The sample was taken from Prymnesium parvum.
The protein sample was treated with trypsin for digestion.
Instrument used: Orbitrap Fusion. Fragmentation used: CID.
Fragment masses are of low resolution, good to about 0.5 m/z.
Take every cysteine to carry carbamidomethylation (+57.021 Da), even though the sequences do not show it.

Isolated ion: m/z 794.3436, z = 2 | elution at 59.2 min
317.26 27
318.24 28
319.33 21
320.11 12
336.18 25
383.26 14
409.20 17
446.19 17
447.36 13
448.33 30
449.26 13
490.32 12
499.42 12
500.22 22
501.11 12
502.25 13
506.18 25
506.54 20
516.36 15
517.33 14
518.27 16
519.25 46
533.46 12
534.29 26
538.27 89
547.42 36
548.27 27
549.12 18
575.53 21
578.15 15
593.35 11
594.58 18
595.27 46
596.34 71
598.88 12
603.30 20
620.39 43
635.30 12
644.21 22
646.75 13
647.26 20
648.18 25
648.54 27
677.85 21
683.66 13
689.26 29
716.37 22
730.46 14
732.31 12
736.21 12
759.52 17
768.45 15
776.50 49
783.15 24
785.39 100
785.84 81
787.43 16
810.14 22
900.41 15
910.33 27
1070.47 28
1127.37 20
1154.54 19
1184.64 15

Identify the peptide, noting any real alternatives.
QFGQGCSSTEMSIR
Probability correct: 99%

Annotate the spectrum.
500.22: b5-H2O, 506.18: y4, 518.27: b5, 635.30: y5, 730.46: y13++, 736.21: y6, 785.39: prec-H2O++, 910.33: y8, 1070.47: y9, 1127.37: y10

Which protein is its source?
Glutamate--cysteine ligase (AB1Y20_020018, A0AB34JW61), residues 567 to 580.

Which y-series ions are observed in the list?
y4, y5, y6, y8, y9, y10 and y13.